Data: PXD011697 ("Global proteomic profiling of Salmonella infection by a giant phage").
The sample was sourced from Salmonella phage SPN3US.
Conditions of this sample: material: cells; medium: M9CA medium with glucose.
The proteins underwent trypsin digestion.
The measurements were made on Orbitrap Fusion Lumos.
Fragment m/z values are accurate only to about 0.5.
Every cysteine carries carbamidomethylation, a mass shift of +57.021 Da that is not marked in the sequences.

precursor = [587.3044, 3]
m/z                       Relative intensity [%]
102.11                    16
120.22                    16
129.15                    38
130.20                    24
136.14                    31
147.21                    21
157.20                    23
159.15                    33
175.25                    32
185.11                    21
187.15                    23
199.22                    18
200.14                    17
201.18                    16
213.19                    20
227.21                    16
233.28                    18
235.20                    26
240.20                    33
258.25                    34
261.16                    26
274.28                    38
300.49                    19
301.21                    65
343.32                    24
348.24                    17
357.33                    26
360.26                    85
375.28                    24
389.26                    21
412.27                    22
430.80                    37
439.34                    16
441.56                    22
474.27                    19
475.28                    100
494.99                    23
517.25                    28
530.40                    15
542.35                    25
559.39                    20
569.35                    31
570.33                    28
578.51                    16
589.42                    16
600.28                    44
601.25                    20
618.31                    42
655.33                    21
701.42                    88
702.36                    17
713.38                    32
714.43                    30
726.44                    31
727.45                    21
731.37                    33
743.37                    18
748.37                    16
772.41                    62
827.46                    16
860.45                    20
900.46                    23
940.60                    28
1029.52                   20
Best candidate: M[Oxidation]LQQTIEQALLDQGR, 99%
Calculated monoisotopic mass: 1758.8934 Da
Mass error: -1.2 ppm
Explained intensity: 41%
Bond coverage: 11 of 14
Observed mass: 1758.891 Da
Marked peaks:
175.25 → y1
360.26 → y3
475.28 → y4
701.42 → y6
772.41 → y7
900.46 → y8
1029.52 → y9
261.16 → b2
389.26 → b3
517.25 → b4
618.31 → b5
731.37 → b6
860.45 → b7
430.80 → b7^2
494.99 → b8^2
530.40 → b9^2
600.28 → b5-18
713.38 → b6-18
702.36 → y6 13C